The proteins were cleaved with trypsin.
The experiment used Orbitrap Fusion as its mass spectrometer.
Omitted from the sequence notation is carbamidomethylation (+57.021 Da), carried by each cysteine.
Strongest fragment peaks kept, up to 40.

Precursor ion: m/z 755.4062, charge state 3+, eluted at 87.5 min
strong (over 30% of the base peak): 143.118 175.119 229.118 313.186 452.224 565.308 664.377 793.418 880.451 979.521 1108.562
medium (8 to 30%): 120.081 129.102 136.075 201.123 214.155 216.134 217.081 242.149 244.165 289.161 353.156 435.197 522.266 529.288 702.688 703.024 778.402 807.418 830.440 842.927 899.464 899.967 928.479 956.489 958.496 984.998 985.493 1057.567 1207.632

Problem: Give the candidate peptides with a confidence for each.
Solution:
* LAQLFEQAGVVEVSEVIYNR (prob. 99%)

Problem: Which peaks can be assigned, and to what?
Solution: 120.081 Imm-F | 136.075 Imm-Y | 175.119 y1 | 201.123 int(VE-CO) | 214.155 int(QL-CO) | 217.081 int(SE) | 229.118 int(VE) | 242.149 int(QL) | 289.161 y2 | 313.186 b3 | 435.197 y3-NH3 | 452.224 y3 | 565.308 y4 | 664.377 y5 | 793.418 y6 | 830.440 b7 | 880.451 y7 | 958.496 b9 | 979.521 y8 | 1057.567 b10 | 1108.562 y9 | 1207.632 y10

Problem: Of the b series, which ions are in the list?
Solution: b3, b7, b9 and b10.

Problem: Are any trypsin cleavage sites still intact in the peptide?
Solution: No.